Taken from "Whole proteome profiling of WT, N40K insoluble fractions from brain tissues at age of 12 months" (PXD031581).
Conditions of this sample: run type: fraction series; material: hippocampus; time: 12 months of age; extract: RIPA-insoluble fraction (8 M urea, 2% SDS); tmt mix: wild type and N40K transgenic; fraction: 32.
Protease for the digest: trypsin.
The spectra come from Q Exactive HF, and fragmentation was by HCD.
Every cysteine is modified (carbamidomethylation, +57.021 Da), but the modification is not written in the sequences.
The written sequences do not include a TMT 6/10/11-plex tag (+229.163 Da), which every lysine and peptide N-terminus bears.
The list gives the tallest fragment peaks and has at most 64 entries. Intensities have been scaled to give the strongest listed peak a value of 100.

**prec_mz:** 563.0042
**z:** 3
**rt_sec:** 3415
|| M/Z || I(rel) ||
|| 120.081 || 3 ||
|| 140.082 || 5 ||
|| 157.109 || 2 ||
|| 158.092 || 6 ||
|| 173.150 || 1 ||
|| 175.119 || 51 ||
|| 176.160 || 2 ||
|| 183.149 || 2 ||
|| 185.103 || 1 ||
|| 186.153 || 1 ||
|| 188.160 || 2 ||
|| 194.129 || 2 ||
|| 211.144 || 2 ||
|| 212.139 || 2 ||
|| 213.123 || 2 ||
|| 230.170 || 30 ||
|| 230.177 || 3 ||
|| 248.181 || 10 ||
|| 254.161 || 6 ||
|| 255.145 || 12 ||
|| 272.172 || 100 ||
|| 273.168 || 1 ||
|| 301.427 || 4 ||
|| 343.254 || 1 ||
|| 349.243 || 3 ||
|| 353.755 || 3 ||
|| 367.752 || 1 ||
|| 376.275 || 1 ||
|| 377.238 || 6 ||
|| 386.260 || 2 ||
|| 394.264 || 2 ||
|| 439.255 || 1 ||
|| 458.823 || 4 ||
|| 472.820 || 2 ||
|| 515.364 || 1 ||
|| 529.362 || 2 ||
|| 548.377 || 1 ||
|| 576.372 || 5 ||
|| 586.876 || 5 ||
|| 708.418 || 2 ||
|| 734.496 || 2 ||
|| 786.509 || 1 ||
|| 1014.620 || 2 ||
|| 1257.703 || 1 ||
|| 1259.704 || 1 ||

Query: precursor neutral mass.
(m/z − 1.00728) × 3 = 1685.991 Da.

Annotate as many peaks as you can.
Imm-F = 120.081, y1-H2O = 157.109, y1-NH3 = 158.092, y1 = 175.119, int(PL-CO) = 183.149, int(PL) = 211.144, tag ion = 230.170, y2-H2O = 254.161, y2-NH3 = 255.145, y2 = 272.172, a1 = 349.243, b2²⁺ = 367.752, b1 = 377.238, int(PLLD) = 439.255, b4²⁺ = 472.820, b5²⁺ = 529.362, b6²⁺ = 586.876, b9²⁺ = 708.418, b2 = 734.496

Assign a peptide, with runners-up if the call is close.
  FKPLLDAGDPR, 0.99